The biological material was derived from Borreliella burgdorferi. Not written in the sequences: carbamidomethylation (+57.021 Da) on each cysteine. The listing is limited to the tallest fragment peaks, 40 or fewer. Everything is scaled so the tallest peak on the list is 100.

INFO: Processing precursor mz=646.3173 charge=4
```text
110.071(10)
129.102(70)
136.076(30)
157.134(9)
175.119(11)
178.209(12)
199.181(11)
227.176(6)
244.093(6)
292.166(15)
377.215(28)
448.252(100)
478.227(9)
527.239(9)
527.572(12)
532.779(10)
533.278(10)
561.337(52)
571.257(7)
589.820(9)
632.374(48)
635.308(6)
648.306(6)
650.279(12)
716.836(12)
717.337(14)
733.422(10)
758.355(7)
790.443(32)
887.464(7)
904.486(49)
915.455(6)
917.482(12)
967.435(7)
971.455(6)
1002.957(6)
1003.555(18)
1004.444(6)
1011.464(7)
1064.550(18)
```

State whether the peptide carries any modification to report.
Modified: yes (oxidation on M13).

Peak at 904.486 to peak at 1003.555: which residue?
For a gap of 99.069, the match is valine (V), with residue mass 99.068.

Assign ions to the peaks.
175.119 y(1); 377.215 y(3); 448.252 y(4); 561.337 y(5); 632.374 y(6); 733.422 y(7); 790.443 y(8); 904.486 y(9); 1003.555 y(10); 292.166 b(2); 650.279 b(5); 648.306 b(11)^2; 716.836 b(12)^2; 478.227 b(12)^3; 527.239 b(13)^3; 1011.464 b(18)^2; 887.464 y(9)-NH3; 967.435 b(17)-NH3^2; 1002.957 b(18)-NH3^2; 244.093 internal DQ; 110.071 immonium H; 136.076 immonium Y; 527.572 b(13)^3+i; 717.337 b(12)^2+i

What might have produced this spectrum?
1) YKDQDGQNKFAHM[Oxidation]VNGTAIATTR | 0.99

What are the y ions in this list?
y1, y3, y4, y5, y6, y7, y8, y9 and y10.

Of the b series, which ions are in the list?
b2, b5, b11, b12, b13 and b18.